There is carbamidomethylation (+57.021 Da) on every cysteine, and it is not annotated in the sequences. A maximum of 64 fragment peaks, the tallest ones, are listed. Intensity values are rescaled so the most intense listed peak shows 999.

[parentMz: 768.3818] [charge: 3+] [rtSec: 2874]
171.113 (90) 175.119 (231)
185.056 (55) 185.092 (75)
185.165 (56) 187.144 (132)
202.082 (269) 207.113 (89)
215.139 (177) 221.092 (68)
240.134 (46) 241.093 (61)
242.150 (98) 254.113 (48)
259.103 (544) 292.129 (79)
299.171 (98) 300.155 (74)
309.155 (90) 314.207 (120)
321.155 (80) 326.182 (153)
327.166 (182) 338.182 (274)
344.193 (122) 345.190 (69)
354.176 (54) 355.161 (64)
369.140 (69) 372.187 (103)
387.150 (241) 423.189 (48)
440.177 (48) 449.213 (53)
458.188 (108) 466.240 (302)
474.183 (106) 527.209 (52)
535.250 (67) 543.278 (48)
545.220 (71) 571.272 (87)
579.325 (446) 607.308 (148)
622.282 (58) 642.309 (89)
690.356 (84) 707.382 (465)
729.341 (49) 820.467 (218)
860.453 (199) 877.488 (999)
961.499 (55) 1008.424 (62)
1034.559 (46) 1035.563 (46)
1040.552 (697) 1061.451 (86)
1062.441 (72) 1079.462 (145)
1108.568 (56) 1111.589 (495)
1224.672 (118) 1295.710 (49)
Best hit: SNGIYSPSSDALAYGLQLQYR
Assignment confidence: secure
Not ruled out: nothing close
Calculated monoisotopic mass: 2302.1230 Da
Precursor error: +0.3 ppm
Matched intensity: 78%
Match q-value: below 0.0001
Protein match: Exported protein (VSAL_p840_19, B6ESZ0)
Organism: Aliivibrio salmonicida
Observed mass: 2302.124 Da
Fragment assignments:
175.119  y1+
338.182  y2+
466.240  y3+
579.325  y4+
707.382  y5+
820.467  y6+
877.488  y7+
1040.552  y8+
1111.589  y9+
1224.672  y10+
1295.710  y11+
202.082  b2+
259.103  b3+
372.187  b4+
535.250  b5+
622.282  b6+
1008.424  b10+
1079.462  b11+
321.155  y2-NH3+
449.213  y3-NH3+
690.356  y5-NH3+
860.453  y7-NH3+
185.056  b2-NH3+
241.093  b3-H2O+
354.176  b4-H2O+
355.161  b4-NH3+
1061.451  b11-H2O+
1062.441  b11-NH3+
344.193  a4+
171.113  int(GI)
185.092  int(SP)
221.092  int(YG)
242.150  int(LQ)
292.129  int(QY)
299.171  int(GLQ)
300.155  int(DAL)
387.150  int(PSSD)
458.188  int(PSSDA)
571.272  int(PSSDAL)

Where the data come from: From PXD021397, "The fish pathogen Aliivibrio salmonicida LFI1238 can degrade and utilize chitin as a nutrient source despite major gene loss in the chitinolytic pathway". Sample organism: Aliivibrio salmonicida LFI1238. Experimental condition: strain: LFI1238; medium: minimal medium with 1% beta-chitin as sole carbon source; time: mid-exponential phase. Peptides were produced with trypsin as the protease. Precursors were fragmented using HCD; instrument: Q Exactive.